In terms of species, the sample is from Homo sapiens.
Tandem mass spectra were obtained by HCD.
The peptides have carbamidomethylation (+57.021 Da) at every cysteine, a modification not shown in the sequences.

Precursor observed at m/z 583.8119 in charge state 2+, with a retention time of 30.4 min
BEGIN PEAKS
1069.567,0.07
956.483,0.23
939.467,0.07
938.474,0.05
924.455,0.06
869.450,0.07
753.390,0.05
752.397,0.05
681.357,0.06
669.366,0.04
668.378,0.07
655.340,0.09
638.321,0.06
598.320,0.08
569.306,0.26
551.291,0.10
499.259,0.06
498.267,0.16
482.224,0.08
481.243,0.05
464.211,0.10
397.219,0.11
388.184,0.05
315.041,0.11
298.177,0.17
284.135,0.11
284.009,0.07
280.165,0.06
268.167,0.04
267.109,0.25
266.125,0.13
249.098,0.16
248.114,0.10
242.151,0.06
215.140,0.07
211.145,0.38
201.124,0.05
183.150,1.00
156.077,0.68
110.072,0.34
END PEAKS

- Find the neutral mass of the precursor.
  (m/z − 1.00728) × 2 = 1165.609 Da.

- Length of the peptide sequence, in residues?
  A total of 11 residues.

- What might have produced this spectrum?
  #1 PLSSNVATLQH (0.99)

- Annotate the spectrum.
  immonium H 110.07, y1 156.08, a2 183.15, internal-LS 201.12, b2 211.15, internal-TL 215.14, internal-LQ 242.15, y2-H2O 266.13, y2-NH3 267.11, b3-H2O 280.17, y2 284.14, b3 298.18, internal-SSNV 388.18, y3 397.22, b5-H2O 481.24, b5-NH3 482.22, y4 498.27, y5-H2O 551.29, y5 569.31, b6 598.32, y6 668.38, b8-H2O 752.40, y8 869.45, y9-H2O 938.47, y9 956.48, y10 1069.57

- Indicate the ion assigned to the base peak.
  The ion observed at m/z 183.150 is a2. It represents the first 2 residues (PL), charge 1+, minus CO.

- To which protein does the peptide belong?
  Suppressor of cytokine signaling 3 (SOCS3, O14543), residues 181 to 191.